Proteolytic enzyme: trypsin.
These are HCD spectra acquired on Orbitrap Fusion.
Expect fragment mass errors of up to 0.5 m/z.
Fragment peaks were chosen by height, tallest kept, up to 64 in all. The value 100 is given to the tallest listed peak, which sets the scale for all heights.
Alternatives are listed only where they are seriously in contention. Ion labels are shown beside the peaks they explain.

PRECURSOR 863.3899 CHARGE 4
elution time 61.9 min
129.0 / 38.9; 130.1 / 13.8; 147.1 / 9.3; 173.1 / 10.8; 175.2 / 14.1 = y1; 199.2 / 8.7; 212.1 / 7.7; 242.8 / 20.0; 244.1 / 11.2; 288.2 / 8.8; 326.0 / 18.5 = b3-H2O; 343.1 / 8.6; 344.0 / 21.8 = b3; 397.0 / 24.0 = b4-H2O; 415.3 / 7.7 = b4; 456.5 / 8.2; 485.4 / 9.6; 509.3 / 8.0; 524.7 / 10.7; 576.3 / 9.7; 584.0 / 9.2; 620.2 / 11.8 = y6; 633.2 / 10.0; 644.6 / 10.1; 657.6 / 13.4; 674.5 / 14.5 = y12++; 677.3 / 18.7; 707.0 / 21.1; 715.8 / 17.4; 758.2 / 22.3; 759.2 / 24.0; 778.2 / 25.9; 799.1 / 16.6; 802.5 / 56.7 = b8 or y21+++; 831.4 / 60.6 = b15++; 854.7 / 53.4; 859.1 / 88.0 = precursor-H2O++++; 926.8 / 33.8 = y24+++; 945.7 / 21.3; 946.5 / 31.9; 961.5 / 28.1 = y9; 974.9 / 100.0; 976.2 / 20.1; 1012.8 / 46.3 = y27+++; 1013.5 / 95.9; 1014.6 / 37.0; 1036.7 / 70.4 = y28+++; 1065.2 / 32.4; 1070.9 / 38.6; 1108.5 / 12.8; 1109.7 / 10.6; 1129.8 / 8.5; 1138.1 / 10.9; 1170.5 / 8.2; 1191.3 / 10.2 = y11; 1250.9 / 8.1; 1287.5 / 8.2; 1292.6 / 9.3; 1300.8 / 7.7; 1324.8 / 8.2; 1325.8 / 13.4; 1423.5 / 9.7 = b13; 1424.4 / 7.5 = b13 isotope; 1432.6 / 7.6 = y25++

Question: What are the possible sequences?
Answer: (+42.01)-AETADGSKEDMMDHTSQQVRDDVEISSTAVR
Reliability: 99%

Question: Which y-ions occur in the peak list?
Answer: y1, y6, y9, y11, y12, y24, y25, y27 and y28.

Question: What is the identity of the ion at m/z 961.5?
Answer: Ion y9 is the peak at m/z 961.5: the last 9 residues (VEISSTAVR), charge 1+.

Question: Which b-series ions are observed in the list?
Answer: b3, b4, b13 and b15.

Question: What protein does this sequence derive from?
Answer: MGC115052 protein (sf3b2.L, Q52KT1), residues 2 to 32 (not unique: other genes encoding it, 1).